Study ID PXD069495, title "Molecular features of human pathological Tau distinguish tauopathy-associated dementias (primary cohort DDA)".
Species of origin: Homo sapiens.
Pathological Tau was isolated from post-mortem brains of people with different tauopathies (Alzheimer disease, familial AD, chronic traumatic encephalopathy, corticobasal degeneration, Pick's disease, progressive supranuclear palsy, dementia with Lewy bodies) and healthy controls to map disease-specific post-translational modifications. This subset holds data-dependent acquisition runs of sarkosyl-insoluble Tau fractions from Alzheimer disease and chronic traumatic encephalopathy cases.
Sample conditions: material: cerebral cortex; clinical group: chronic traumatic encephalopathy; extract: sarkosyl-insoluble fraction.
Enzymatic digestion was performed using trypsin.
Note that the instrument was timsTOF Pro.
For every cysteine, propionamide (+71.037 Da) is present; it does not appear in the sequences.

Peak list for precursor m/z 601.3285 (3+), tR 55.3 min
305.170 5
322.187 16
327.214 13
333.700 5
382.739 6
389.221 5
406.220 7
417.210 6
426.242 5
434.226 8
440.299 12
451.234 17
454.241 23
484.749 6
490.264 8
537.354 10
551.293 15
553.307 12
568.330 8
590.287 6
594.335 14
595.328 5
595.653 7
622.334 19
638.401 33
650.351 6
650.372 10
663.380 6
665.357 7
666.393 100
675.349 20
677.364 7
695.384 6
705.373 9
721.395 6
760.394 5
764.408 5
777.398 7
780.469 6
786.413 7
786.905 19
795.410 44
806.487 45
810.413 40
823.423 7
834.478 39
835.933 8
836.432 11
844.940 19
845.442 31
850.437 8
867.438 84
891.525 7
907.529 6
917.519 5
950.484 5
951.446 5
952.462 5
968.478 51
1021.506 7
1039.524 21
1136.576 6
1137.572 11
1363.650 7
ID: LVARPEPATGYT[Dehydrated]LEFR 75%
Observed mass: 1800.964 Da
Peak identities:
m/z 666.393: b(6)
m/z 867.438: y(7)
m/z 968.478: y(8)
m/z 806.487: a(8)
m/z 795.410: y(14)^2
m/z 810.413: y(6)
m/z 834.478: b(8)
m/z 638.401: a(6)
m/z 845.442: y(15)^2 13C
m/z 454.241: int ARPE
m/z 1039.524: y(9)
m/z 786.905: y(14)-NH3^2
m/z 844.940: y(15)^2
m/z 451.234: y(3)
m/z 322.187: y(2)
m/z 327.214: int VAR
m/z 440.299: b(4)
m/z 836.432: y(15)-NH3^2
m/z 537.354: b(5)
m/z 835.933: y(15)-H2O^2
m/z 434.226: y(7)^2
m/z 1021.506: y(9)-H2O
m/z 786.413: y(14)-H2O^2
m/z 595.653: precursor-NH3^3
m/z 484.749: y(8)^2
m/z 1136.576: y(10)
m/z 595.328: precursor-H2O^3
m/z 951.446: y(8)-NH3
m/z 950.484: y(8)-H2O
m/z 333.700: b(6)^2
m/z 917.519: b(9)-H2O